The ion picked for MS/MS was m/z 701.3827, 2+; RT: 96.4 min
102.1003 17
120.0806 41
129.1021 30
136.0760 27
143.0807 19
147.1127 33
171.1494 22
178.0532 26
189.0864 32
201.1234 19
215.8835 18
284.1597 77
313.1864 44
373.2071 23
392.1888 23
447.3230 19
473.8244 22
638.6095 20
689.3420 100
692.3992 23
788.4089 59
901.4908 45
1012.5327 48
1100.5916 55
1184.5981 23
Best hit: STIAQLVGQLDEK
Assignment confidence: 99%
Not ruled out: none
Molecular formula: C60H104N16O22 | Theoretical neutral mass: 1400.7511 Da | Intensity explained: 63% | Residues the ladder does not order: S1-T2, G8-E12
Peak labels: y1-18 129.1021 | y1 147.1127 | b2 189.0864 | b3-18 284.1597 | internal-IAQ 313.1864 | b4 373.2071 | y6 689.3420 | y7 788.4089 | y8 901.4908 | y9-17 1012.5327 | y10 1100.5916

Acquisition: Metaproteomics of free-living bacterioplankton (0.2–3 µm) during a North Sea spring phytoplankton bloom, sampled at 7 am and 9 pm on three consecutive days to resolve semi-diurnal changes, plus single morning samples six days before and four days after to capture longer-term changes. Each filter was analysed in replicate by gel fractionation LC-MS/MS. Conditions of this sample: organism: bacterioplankton community (unclassified bacteria); material: seawater, 0.2-3 µm filter fraction (free-living bacteria); setting: coastal North Sea, 1 m depth, spring phytoplankton bloom; time: sampling day 7; time of day: 9 pm (late); fraction: gel slice 20. For digestion, trypsin was used. Run on Q Exactive, fragmented with HCD.